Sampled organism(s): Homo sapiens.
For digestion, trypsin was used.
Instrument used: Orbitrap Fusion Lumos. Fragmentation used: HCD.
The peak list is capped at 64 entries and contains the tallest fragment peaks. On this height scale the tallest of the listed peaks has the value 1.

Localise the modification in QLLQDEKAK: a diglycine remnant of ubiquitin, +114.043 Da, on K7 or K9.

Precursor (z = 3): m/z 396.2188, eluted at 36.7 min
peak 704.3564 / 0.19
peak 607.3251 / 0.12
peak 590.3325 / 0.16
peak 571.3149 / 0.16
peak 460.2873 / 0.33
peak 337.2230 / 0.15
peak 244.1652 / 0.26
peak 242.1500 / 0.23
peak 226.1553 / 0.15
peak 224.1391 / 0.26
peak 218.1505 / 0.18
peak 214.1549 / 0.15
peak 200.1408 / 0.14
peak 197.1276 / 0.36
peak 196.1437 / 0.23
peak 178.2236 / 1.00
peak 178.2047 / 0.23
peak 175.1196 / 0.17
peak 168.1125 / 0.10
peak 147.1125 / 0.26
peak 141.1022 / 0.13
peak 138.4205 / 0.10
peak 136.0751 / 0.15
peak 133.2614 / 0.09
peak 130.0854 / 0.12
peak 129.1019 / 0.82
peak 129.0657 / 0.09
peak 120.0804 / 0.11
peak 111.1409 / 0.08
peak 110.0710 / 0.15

The site is K7, and the peptide is written QLLQDEK[+114.0429]AK. Evidence: y1 at 147.1125 and y2 at 218.1505. Fits K7. Does not fit K9.

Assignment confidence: very strong, 99%
Peaks accounted for: y1-H2O at 129.1019, y1-NH3 at 130.0854, y1 at 147.1125, y2-H2O at 200.1408, a2 at 214.1549, y2 at 218.1505, b2-H2O at 224.1391, b2 at 242.1500, b3-H2O at 337.2230, y3 at 460.2873, y4-H2O at 571.3149, y5 at 704.3564